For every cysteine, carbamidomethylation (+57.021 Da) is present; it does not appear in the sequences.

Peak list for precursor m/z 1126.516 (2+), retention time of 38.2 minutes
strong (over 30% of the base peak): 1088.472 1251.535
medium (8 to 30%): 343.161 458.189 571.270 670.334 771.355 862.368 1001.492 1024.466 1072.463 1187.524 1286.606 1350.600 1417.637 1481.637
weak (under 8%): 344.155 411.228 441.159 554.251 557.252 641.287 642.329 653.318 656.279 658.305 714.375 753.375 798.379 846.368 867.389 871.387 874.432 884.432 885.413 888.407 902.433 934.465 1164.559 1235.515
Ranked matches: {"INDLDVTMVYPEPWCM[Oxidation]PR": "90%"}
PTMs: oxidation on M16 | Molecular formula: C99H150N24O30S3 | Explained intensity: 81% | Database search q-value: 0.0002 | From protein: monodehydroascorbate reductase (NADH) (E5676_scaffold352G003660, A0A5D3DNM4) | Organism: Cucumis melo | Neutral mass: 2251.017 Da | Residues the ladder does not order: I1-D3, L4-D5, P11-E12, P13-R18
Explained peaks:
343.161: b3+
458.189: int(NDLD)
554.251: b5-NH3+
571.270: b5+
653.318: b6-NH3+
670.334: b6+
753.375: b7-H2O+
862.368: y6+
874.432: a8+
884.432: b8-H2O+
885.413: b8-NH3+
902.433: b8+
1001.492: b9+
1024.466: y8-CH4SO+
1088.472: y8+
1164.559: b10+
1187.524: y9-CH4SO+
1251.535: y9+
1286.606: y10-CH4SO+
1350.600: y10+
1417.637: y11-CH4SO+
1481.637: y11+

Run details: In terms of species, the sample is from Cucumis melo var. momordica. Recorded for this sample: material: phloem sap extracellular vesicles. Digested with trypsin. Spectra from TripleTOF 5600.